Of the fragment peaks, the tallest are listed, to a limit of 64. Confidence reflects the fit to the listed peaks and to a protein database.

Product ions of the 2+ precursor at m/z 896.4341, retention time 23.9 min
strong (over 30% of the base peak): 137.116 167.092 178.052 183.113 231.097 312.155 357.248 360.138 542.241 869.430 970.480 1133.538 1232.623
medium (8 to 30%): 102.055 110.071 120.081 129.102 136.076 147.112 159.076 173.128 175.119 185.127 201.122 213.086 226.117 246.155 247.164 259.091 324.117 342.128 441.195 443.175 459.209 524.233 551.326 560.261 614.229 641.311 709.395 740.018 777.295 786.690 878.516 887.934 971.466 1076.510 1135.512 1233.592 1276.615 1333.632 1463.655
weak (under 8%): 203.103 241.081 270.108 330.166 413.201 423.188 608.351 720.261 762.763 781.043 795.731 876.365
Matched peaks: 102.055 (immonium E), 110.071 (immonium H), 129.102 (y1-H2O), 136.076 (immonium Y), 147.112 (y1), 159.076 (internal-TG), 173.128 (a2), 183.113 (b2-H2O), 201.122 (b2), 203.103 (internal-TE-CO), 213.086 (internal-TE-H2O), 231.097 (internal-TE), 241.081 (internal-EE-H2O), 259.091 (internal-EE), 312.155 (b3-H2O), 330.166 (b3), 342.128 (internal-TEE-H2O), 357.248 (y3), 360.138 (internal-TEE), 441.195 (b4-H2O), 459.209 (b4), 542.241 (b5-H2O), 551.326 (y4), 560.261 (b5), 608.351 (y5), 641.311 (b6-H2O), 709.395 (y6), 869.430 (y7), 887.934 (precursor-NH3²⁺), 970.480 (y8), 1133.538 (y9), 1232.623 (y10), 1333.632 (y11)
Sequence: VTEETVYTC[Carbamidomethyl]TGH[Carbamidomethyl]PLK (0.90)
Mods: carbamidomethylation on C9 and carbamidomethylation on H12
Monoisotopic mass: 1790.8509 Da
Explained intensity: 65%
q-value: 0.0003
From protein: Replication factor C subunit 5 (RFC5, P40937)
Position in protein: 230-244
Organism: Homo sapiens
Order taken from the database: V1-T2, P13-L14

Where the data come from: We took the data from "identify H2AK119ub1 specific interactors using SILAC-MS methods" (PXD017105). Sample species: Homo sapiens. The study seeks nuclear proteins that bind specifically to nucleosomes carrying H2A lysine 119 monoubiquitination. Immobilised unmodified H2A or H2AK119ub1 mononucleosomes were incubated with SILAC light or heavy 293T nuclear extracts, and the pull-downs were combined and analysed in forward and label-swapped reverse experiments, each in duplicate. Recorded for this sample: strain: HEK293T; material: nuclear extract pull-down; extract: mononucleosome pull-down, in-gel digest; bait: H2AK119ub1 mononucleosome and unmodified H2A mononucleosome mixed. Cleaved with trypsin. Measured on Q Exactive (HCD).